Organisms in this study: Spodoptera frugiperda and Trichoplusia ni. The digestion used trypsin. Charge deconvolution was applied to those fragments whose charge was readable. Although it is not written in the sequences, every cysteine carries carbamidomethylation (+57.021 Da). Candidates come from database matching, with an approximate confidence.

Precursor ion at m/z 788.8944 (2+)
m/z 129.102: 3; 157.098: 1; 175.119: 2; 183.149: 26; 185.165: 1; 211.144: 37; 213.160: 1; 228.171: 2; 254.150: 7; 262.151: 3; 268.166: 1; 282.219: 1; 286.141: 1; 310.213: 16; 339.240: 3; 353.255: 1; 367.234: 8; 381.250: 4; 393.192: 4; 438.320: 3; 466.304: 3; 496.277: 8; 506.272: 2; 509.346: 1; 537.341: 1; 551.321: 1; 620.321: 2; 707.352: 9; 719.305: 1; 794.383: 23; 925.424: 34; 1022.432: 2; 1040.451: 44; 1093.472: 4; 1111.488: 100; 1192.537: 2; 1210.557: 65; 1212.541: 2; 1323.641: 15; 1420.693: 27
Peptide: GVPLVADMSSNIMSR (prob. 0.99)
Chemical formula: C65H113N19O22S2
Error: -0.4 ppm
Intensity explained: 98%
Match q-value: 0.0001
From protein: Phosphoserine aminotransferase (LOC113500574, A0A7E5W997)
Protein's organism: Trichoplusia ni
Residues whose order the peaks leave open: G1-V2
Fragment annotation: 129.102: a2, 157.098: b2, 175.119: y1, 183.149: int PL-CO, 185.165: int LV-CO, 211.144: int PL, 213.160: int LV, 254.150: b3, 262.151: y2, 286.141: int VAD, 310.213: int VPL, 339.240: a4, 367.234: b4, 381.250: int PLVA, 393.192: y3, 466.304: b5, 496.277: int PLVAD, 506.272: y4, 509.346: a6, 537.341: b6, 620.321: y5, 707.352: y6, 794.383: y7, 925.424: y8, 1022.432: y9-H2O, 1040.451: y9, 1093.472: y10-H2O, 1111.488: y10, 1192.537: y11-H2O, 1210.557: y11, 1323.641: y12, 1420.693: y13